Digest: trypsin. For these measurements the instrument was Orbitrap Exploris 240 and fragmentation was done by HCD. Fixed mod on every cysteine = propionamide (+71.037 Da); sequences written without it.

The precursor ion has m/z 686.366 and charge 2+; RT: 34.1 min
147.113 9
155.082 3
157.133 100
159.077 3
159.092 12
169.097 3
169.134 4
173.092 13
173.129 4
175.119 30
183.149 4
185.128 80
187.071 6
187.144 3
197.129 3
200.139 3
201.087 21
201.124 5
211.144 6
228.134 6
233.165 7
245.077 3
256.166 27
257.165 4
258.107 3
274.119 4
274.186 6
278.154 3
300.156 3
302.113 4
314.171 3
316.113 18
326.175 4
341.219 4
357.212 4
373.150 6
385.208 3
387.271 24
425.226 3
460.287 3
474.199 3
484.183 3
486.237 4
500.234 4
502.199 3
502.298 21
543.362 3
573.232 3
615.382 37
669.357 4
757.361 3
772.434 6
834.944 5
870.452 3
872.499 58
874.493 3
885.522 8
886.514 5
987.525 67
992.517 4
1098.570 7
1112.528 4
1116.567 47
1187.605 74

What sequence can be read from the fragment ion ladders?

Neutral precursor mass: 1370.717 Da, from m/z 686.366 at charge 2+.

Start at 19.018 (water plus a proton) and follow the y series from the C-terminus:
y1 175.119: +156.101 = R
y2 274.186: +99.067 = V
y3 387.271: +113.085 = L/I
y4 502.298: +115.027 = D
y5 615.382: +113.084 = L/I
y7 872.499: +257.117 = a gap that could be A + W, or E + Q
y8 987.525: +115.026 = D
y9 1116.567: +129.042 = E
y10 1187.605: +71.038 = A
From the end of the y ladder to the whole peptide (MH+): 184.12 = a gap that could be A + L/I

The b series is read from the N-terminus and starts from a proton (1.007):
b2 185.128: +184.121 = a gap that could be A + L/I
b3 256.166: +71.038 = A
b4 385.208: +129.042 = E
b5 500.234: +115.026 = D

The steps fix (184.121 Da)AED(257.117 Da)LDLVR, where a mass stands for residues that they leave open. Read L as L or I.

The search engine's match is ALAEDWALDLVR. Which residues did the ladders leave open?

- AL: calculated 184.121, observed 184.121
- WA: calculated 257.116, observed 257.117
Total: 1370.719 Da calculated, 1370.717 Da from the precursor.

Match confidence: 0.99
Fragment ions: a2+ at 157.13 | Imm-W at 159.09 | int AE-CO at 173.09 | y1+ at 175.12 | b2+ at 185.13 | int AE at 201.09 | int ED at 245.08 | b3+ at 256.17 | int DW-CO at 274.12 | y2+ at 274.19 | int ALD at 300.16 | int DW at 302.11 | int LAE at 314.17 | int AED at 316.11 | a4+ at 357.21 | int DWA at 373.15 | b4+ at 385.21 | y3+ at 387.27 | int DWAL at 486.24 | b5+ at 500.23 | y4+ at 502.30 | y5+ at 615.38 | y7+ at 872.50 | y8+ at 987.53 | y9+ at 1116.57 | y10+ at 1187.61